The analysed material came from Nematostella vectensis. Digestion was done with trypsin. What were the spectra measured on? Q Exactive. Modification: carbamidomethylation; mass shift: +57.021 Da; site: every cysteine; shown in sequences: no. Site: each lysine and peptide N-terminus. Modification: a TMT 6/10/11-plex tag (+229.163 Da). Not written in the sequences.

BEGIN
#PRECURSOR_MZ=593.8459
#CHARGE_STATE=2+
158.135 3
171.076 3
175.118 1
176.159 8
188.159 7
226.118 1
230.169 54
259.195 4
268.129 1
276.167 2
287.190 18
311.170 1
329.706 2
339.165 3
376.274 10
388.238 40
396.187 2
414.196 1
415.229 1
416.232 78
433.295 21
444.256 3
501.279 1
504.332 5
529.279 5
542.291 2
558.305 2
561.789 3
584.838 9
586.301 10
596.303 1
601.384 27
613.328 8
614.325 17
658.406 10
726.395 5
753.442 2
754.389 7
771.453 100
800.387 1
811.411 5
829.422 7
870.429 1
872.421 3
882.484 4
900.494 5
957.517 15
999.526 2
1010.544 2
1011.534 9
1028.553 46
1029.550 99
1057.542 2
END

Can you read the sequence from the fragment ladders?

The precursor ion (m/z 593.8459, charge 2+) has a neutral mass of 1185.677 Da.

Reading from the C-terminal end, the y series starts at water plus a proton (19.018):
y1 376.274: +357.256 = K(+229.16)
y2 433.295: +57.021 = G
y3 504.332: +71.037 = A
y4 601.384: +97.052 = P
y5 658.406: +57.022 = G
y6 771.453: +113.047 = P(+15.99)
y7 900.494: +129.041 = E
Beyond the last y ion, up to the whole peptide (MH+): 286.19 = G with the terminal +229.16

b series from the N-terminal end, starting value H+ (1.007):
b1 287.190: +286.183 = G with the terminal +229.16
b2 416.232: +129.042 = E
b3 529.279: +113.047 = P(+15.99)
b4 586.301: +57.022 = G
b6 754.389: +168.088 = a gap (could be A + P, in either order)
b7 811.411: +57.022 = G
The gap from the last b ion to the whole peptide (MH+, less water) is 357.26, which corresponds to K(+229.16)

Answer: the peptide is GEP(+15.99)GPAGK, with calculated mass 1185.676 Da.

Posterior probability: 90%
Annotated peaks: 171.076 (int(P(+15.99)G)), 226.118 (int(GPA)), 230.169 (tag ion), 259.195 (a1), 268.129 (int(P(+15.99)GP)), 287.190 (b1), 329.706 (y5^2+), 339.165 (int(P(+15.99)GPA)), 376.274 (y1), 388.238 (a2), 396.187 (int(P(+15.99)GPAG)), 416.232 (b2), 433.295 (y2), 504.332 (y3), 529.279 (b3), 558.305 (a4), 584.838 (precursor-H2O^2+), 586.301 (b4), 601.384 (y4), 658.406 (y5), 726.395 (a6), 754.389 (b6), 771.453 (y6), 811.411 (b7), 882.484 (y7-H2O), 900.494 (y7)